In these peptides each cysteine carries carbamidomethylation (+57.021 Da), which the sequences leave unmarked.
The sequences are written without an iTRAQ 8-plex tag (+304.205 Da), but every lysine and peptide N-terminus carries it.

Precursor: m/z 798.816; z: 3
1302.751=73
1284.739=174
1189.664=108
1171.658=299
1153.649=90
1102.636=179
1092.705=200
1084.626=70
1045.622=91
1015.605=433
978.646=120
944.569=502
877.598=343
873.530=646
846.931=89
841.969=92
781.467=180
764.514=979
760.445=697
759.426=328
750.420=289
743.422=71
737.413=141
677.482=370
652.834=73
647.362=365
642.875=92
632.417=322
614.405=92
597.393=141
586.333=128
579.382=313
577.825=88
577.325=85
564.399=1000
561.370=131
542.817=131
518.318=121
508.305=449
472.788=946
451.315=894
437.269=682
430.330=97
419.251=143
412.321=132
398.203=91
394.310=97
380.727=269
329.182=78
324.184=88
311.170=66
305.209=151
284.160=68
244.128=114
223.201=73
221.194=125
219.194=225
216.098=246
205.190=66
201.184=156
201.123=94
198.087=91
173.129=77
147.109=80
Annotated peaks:
- 451.315: y1
- 564.399: y2
- 677.482: y3
- 764.514: y4
- 877.598: y5
- 978.646: y6
- 419.251: b1
- 518.318: b2
- 647.362: b3
- 760.445: b4
- 873.530: b5
- 944.569: b6
- 1015.605: b7
- 1102.636: b8
- 1189.664: b9
- 1302.751: b10
- 743.422: b4-NH3
- 1084.626: b8-H2O
- 1171.658: b9-H2O
- 1284.739: b10-H2O
- 173.129: int. SL-CO
- 198.087: int. NT-H2O
- 201.123: int. SL
- 216.098: int. NT
- 311.170: int. LNT-H2O
- 329.182: int. LNT
- 305.209: tag ion
Proposed peptide: NVELLAASSLNTLSILK (confident)
Mods: only the fixed ones
Formula: C93[13C]14H188N26[15N]2O32
Calculated mass: 2393.4355 Da
Intensity explained: 55%
Backbone bonds with an ion: 16 of 16
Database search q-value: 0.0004
Source protein: Large ribosomal subunit protein uL4c (rpl4, A0T0H9)
Residues: 179-195
Precursor neutral mass: 2393.426 Da
Stretches of unproven order: none

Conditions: The sample under study is from Phaeodactylum tricornutum. Sample conditions: material: cells. Peptides were produced with trypsin as the protease. Instrument: LTQ Orbitrap Velos.